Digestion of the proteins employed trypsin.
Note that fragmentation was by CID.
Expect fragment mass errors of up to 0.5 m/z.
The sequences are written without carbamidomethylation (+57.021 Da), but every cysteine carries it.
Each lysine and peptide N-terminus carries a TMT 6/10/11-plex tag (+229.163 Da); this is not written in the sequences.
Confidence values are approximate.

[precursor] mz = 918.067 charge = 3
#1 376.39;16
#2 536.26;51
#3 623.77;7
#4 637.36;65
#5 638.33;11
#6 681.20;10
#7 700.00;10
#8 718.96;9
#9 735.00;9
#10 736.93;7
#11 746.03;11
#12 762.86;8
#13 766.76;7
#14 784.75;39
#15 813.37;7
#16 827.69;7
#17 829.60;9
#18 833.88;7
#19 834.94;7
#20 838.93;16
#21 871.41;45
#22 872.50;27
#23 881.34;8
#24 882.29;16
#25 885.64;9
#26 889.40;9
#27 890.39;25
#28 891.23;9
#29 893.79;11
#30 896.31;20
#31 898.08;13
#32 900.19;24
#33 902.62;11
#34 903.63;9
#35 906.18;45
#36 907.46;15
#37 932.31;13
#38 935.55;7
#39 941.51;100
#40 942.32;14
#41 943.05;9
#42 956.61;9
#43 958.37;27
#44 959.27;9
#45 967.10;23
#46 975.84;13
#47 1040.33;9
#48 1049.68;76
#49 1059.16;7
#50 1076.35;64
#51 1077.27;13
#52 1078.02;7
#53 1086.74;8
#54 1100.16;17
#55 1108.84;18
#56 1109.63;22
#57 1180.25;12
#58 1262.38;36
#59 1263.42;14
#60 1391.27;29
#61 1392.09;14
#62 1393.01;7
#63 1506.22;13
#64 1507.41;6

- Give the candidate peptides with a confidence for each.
  - EDCQQWWEDCQSSFTCK	confident

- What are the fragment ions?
  y(1) = 376.39 | y(2) = 536.26 | y(8)^2+ = 623.77 | y(3) = 637.36 | y(3) iso1 = 638.33 | y(9)^2+ = 681.20 | y(10)-18^2+ = 736.93 | y(10)^2+ = 746.03 | b(10)^2+ = 833.88 | y(11)^2+ = 838.93 | y(5) = 871.41 | y(5) iso1 = 872.50 | b(5) = 890.39 | b(5) iso1 = 891.23 | b(11)^2+ = 898.08 | y(12)^2+ or b(12)-18^2+ = 932.31 | b(12)^2+ = 941.51 | y(6) = 958.37 | y(6) iso1 = 959.27 | b(13)-18^2+ = 975.84 | b(14)-18^2+ = 1049.68 | b(6) = 1076.35 | b(6) iso1 = 1077.27 | y(7) = 1086.74 | b(15)-18^2+ = 1100.16 | b(15)^2+ = 1108.84 | b(7) = 1262.38 | b(7) iso1 = 1263.42

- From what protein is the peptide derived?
  Folate receptor alpha (Folr1, P35846, Mus musculus), residues 135 to 151.

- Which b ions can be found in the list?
  b5, b6, b7, b10, b11, b12 and b15.